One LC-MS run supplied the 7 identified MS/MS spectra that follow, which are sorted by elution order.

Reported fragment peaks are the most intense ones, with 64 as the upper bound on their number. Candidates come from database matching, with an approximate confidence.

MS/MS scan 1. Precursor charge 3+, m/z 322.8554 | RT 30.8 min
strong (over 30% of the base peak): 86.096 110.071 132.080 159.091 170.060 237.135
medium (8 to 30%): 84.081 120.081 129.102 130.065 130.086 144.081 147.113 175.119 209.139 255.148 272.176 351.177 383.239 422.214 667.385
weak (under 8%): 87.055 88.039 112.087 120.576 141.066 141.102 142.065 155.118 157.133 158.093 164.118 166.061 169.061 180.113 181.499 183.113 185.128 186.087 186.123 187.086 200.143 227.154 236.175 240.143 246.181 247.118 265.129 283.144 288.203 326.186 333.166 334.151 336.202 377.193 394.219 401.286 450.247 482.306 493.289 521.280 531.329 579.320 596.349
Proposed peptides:
1. WIANVHVK: confident, 99%
Share of listed intensity explained: 45%
Protein's organism: Toxoplasma gondii
Residues whose order the peaks leave open: W1-I2
Fragment annotation: 86.096 = imm. L/I, 159.091 = imm. W, 110.071 = imm. H, 84.081 = imm. K-NH3, 422.214 = internal-ANVH, 383.239 = y3, 129.102 = y1-H2O, 351.177 = internal-NVH, 147.113 = y1, 130.086 = y1-NH3, 667.385 = y6, 272.176 = a2, 246.181 = y2, 482.306 = y4, 596.349 = y5, 336.202 = internal-VHV, 450.247 = internal-NVHV, 87.055 = imm. N, 579.320 = y5-NH3

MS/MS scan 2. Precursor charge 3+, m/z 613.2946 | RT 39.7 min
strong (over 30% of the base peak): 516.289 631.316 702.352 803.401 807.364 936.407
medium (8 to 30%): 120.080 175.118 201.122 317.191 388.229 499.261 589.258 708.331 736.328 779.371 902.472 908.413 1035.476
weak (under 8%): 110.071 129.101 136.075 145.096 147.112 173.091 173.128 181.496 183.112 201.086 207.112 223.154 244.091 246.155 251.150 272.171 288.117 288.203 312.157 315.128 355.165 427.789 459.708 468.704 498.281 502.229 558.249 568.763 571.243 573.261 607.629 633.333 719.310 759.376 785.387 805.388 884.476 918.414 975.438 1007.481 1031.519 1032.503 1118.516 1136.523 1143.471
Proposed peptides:
1. TRDESFAEVTADQAAAR: confident, 99%
Share of listed intensity explained: 88%
Protein's organism: Toxoplasma gondii
Residues whose order the peaks leave open: T1-E4
Fragment annotation: 936.407 = b8, 803.401 = y8, 702.352 = y7, 631.316 = y6, 807.364 = b7, 516.289 = y5, 736.328 = b6, 388.229 = y4, 120.080 = imm. F, 902.472 = y9, 908.413 = a8, 175.118 = y1, 1035.476 = b9, 779.371 = a7, 589.258 = b5, 708.331 = a6, 499.261 = y5-NH3, 317.191 = y3, 201.122 = internal-VT, 201.086 = internal-AE, 1031.519 = y10, 173.091 = internal-TA, 1007.481 = a9, 145.096 = internal-TA-CO, 246.155 = y2, 502.229 = b4, 568.763 = b10++, 183.112 = internal-VT-H2O, 785.387 = y8-H2O, 244.091 = internal-DQ, 1118.516 = b10-H2O, 571.243 = b5-H2O, 468.704 = b8++, 173.128 = internal-VT-CO, 288.117 = internal-TAD, 315.128 = internal-ADQ, 1136.523 = b10

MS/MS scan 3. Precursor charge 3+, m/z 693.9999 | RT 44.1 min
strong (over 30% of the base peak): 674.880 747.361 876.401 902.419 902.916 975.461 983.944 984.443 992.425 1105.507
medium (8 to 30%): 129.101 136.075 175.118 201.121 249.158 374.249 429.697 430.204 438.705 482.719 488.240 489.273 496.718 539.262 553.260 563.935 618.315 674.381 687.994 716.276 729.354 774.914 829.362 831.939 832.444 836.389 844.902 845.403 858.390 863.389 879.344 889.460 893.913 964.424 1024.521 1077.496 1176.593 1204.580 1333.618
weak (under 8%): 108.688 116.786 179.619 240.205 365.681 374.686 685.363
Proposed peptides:
1. LYDERGEELVEEEDKAR: confident, 99%
Share of listed intensity explained: 75%
Residues whose order the peaks leave open: E4-E7, K15-A16
Fragment annotation: 876.401 = y7, 992.425 = b8, 1105.507 = b9, 747.361 = y6, 984.443 = y16++ isotope, 902.916 = y15++ isotope, 902.419 = y15++, 975.461 = y8, 983.944 = y16++, 136.075 = imm. Y, 618.315 = y5, 249.158 = a2, 1204.580 = b10, 374.249 = y3, 175.118 = y1, 845.403 = y14++ isotope, 553.260 = b9++, 496.718 = b8++, 429.697 = y7-H2O++, 488.240 = y8++, 489.273 = y4, 893.913 = y15-NH3++, 858.390 = y7-H2O, 438.705 = y7++, 1333.618 = b11, 863.389 = b7, 844.902 = y14++, 729.354 = y6-H2O, 836.389 = y14-NH3++, 687.994 = prec-H2O+++

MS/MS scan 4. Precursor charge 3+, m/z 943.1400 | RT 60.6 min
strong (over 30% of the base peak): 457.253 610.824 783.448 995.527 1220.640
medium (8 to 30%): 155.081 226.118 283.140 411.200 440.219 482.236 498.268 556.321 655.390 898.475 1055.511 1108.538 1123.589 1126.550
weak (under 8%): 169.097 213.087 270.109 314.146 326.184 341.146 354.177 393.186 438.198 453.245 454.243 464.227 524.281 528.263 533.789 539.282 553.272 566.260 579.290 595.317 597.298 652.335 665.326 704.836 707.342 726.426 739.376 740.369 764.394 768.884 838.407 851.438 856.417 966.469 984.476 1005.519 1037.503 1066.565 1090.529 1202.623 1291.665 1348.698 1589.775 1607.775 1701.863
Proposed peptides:
1. ASTGASGPGGLQAAPAGGAGAPGAPDGAVVPQGR: fairly confident, 90%
Share of listed intensity explained: 83%
Protein's organism: Toxoplasma gondii
Residues whose order the peaks leave open: A1-L11, P15-A19, G20-A21, P31-R34
Fragment annotation: 1220.640 = y13, 995.527 = y10, 457.253 = y4, 783.448 = y8, 610.824 = y13++, 1126.550 = b14, 226.118 = internal-PQ, 556.321 = y5, 1108.538 = b14-H2O, 1123.589 = y12, 498.268 = y10++, 155.081 = internal-GP, 411.200 = internal-PAGGAG, 1055.511 = b13, 655.390 = y6, 283.140 = internal-PQG, 898.475 = y9, 1348.698 = y15, 354.177 = internal-PAGGA, 1607.775 = b21, 341.146 = internal-GAPD, 984.476 = b12, 851.438 = y20++, 1037.503 = b13-H2O, 1066.565 = y11, 438.198 = internal-PGAPD, 539.282 = internal-PDGAVV, 966.469 = b12-H2O, 856.417 = b11, 1701.863 = y20, 169.097 = internal-AP, 726.426 = y7, 533.789 = y11++, 270.109 = internal-PDG, 1202.623 = y13-H2O, 213.087 = internal-PD, 1589.775 = b21-H2O, 524.281 = internal-PGGLQA, 453.245 = internal-PGGLQ, 838.407 = b11-H2O

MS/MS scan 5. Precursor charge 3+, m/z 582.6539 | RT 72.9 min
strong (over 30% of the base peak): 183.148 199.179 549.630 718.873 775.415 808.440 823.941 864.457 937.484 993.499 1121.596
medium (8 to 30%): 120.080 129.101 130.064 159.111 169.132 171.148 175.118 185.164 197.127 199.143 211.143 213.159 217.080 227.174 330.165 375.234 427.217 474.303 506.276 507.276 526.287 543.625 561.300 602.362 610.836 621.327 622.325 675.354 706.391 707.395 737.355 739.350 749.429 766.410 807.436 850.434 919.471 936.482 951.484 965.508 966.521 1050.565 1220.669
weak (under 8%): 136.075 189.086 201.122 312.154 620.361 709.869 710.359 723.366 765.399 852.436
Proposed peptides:
1. VPLSEVKEDFQVSLR: confident, 99%
Share of listed intensity explained: 56%
Protein's organism: Toxoplasma gondii
Residues whose order the peaks leave open: S13-L14
Fragment annotation: 718.873 = y12++, 775.415 = y13++, 993.499 = y8, 549.630 = y14+++, 183.148 = internal-PL-CO, 1121.596 = y9, 823.941 = y14++, 864.457 = y7, 474.303 = y4, 749.429 = y6, 561.300 = y9++, 610.836 = y10++, 375.234 = y3, 175.118 = y1, 602.362 = y5, 211.143 = internal-PL, 120.080 = imm. F, 169.132 = a2, 217.080 = internal-SE, 675.354 = y11++, 197.127 = b2, 330.165 = internal-LSE, 766.410 = y13-H2O++, 427.217 = internal-PLSE, 1220.669 = y10, 526.287 = b5, 709.869 = y12-H2O++, 312.154 = internal-LSE-H2O, 189.086 = internal-SE-CO, 710.359 = y12-NH3++, 201.122 = internal-LS
Another precursor seems to contribute: LLETSLSIMR/2 at m/z 581.83, with 227.174 = b2, 506.276 = y4, 706.391 = y6, 807.436 = y7, 936.482 = y8

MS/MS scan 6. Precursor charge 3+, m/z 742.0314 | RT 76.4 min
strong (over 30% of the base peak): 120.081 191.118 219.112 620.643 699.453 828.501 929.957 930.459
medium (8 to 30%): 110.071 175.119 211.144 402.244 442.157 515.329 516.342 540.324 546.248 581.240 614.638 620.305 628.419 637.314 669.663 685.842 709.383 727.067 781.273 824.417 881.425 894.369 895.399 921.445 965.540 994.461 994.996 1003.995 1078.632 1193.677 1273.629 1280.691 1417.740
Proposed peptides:
1. AFFPNDDHSDLHEAILAGVR: confident, 99%
Share of listed intensity explained: 78%
Protein's organism: Toxoplasma gondii
Residues whose order the peaks leave open: A1-F2, A17-V19
Fragment annotation: 120.081 = imm. F, 930.459 = y17++ isotope, 191.118 = a2, 929.957 = y17++, 219.112 = b2, 828.501 = y8, 699.453 = y7, 620.643 = y17+++ isotope, 1280.691 = y12, 515.329 = y5, 965.540 = y9, 110.071 = imm. H, 881.425 = y16++, 620.305 = y17+++, 175.119 = y1, 921.445 = y17-NH3++, 628.419 = y6, 709.383 = y13++, 1417.740 = y13, 1078.632 = y10, 402.244 = y4, 994.996 = y18-NH3++, 1193.677 = y11, 824.417 = y15++, 442.157 = internal-PNDD

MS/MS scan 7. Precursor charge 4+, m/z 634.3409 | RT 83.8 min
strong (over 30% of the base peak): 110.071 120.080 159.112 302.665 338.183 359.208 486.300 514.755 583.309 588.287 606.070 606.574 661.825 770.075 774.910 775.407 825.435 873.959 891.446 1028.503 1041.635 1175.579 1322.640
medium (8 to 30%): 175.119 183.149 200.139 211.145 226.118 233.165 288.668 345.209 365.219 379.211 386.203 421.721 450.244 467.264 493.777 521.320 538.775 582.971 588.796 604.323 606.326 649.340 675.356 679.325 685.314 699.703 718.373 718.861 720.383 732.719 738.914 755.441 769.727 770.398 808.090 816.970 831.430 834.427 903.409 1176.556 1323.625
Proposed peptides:
1. LPQVAAHAPTLIFFHGNAGNVGFR: confident, 99%
Share of listed intensity explained: 61%
Protein's organism: Toxoplasma gondii
Residues whose order the peaks leave open: A5-H7, G19-V21, G22-F23
Fragment annotation: 891.446 = y9, 873.959 = y16++, 110.071 = imm. H, 1028.503 = y10, 120.080 = imm. F, 514.755 = y10++, 775.407 = y22+++, 583.309 = y16+++ isotope, 1322.640 = y12, 825.435 = y15++, 606.574 = y23++++ 2nd isotope, 661.825 = y12++, 1175.579 = y11, 588.287 = y11++, 606.070 = y23++++, 359.208 = b7++, 774.910 = y14++, 582.971 = y16+++, 718.373 = y13++, 183.149 = a2, 226.118 = internal-PQ, 467.264 = internal-PQVAA, 649.340 = y6, 699.703 = y20+++, 732.719 = y21+++, 834.427 = y8, 211.145 = b2, 379.211 = y3, 606.326 = y23++++ isotope, 720.383 = y7, 604.323 = internal-PQVAAH, 493.777 = b10++, 175.119 = y1

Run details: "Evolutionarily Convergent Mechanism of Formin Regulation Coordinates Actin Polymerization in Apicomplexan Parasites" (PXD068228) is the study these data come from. organism=Toxoplasma gondii ME49. The sample: strain: ME49; extract: in-gel tryptic digest. The protease here was trypsin. Run on Orbitrap Eclipse.